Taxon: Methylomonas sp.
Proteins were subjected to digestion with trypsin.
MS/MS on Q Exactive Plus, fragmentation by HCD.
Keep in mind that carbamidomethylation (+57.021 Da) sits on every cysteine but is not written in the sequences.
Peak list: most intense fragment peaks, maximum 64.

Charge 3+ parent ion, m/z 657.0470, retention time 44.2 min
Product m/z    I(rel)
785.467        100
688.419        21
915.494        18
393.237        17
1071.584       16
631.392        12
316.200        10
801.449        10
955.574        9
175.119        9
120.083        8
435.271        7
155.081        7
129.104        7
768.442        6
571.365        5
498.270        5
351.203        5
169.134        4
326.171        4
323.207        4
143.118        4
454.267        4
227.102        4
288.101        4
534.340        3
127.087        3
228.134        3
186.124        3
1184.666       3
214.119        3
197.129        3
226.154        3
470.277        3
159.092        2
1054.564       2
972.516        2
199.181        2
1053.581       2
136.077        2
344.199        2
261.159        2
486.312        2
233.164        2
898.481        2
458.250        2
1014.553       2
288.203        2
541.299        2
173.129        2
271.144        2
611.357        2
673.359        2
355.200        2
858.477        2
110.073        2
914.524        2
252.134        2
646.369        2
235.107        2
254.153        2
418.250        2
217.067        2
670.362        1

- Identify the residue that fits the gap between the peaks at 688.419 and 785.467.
  The gap amounts to 97.048; the matching residue is proline (P) at residue mass 97.053.

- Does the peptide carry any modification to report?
  The answer is no.

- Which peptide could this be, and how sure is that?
  KPEVSFLNVGIPGPVFIR (prob. 99%)

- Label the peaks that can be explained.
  [(120.083, "imm F"), (127.087, "internal PG-CO"), (155.081, "internal PG"), (169.134, "internal PV-CO"), (175.119, "y1+"), (186.124, "internal NV-CO"), (197.129, "internal PV"), (214.119, "internal NV"), (226.154, "b2+"), (227.102, "internal PE"), (228.134, "internal LN"), (233.164, "internal FL-CO"), (235.107, "internal SF"), (252.134, "internal PGP"), (261.159, "internal FL"), (288.203, "y2+"), (316.200, "y5++"), (326.171, "internal PEV"), (344.199, "internal PVF"), (351.203, "internal PGPV"), (355.200, "b3+"), (393.237, "y7++"), (418.250, "y3-NH3+"), (435.271, "y3+"), (454.267, "b4+"), (458.250, "b8++"), (498.270, "internal PGPVF"), (534.340, "y4+"), (541.299, "b5+"), (611.357, "internal PGPVFI"), (631.392, "y5+"), (670.362, "b6-H2O+"), (673.359, "internal PEVSFL"), (688.419, "y6+"), (768.442, "y7-NH3+"), (785.467, "y7+"), (801.449, "b7+"), (915.494, "b8+"), (955.574, "y9+"), (1014.553, "b9+"), (1053.581, "b10-H2O+"), (1054.564, "b10-NH3+"), (1071.584, "b10+"), (1184.666, "b11+")]

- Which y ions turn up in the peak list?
  y1, y2, y3, y4, y5, y6, y7 and y9.

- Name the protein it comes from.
  Methane monooxygenase/ammonia monooxygenase subunit B (A1332_21265, A0A177LX92, Methylomonas methanica), residues 83 to 100 (shared; other genes: 4).

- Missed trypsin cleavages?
  Missed cleavages: none.

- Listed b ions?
  b2, b3, b4, b5, b7, b8, b9, b10 and b11.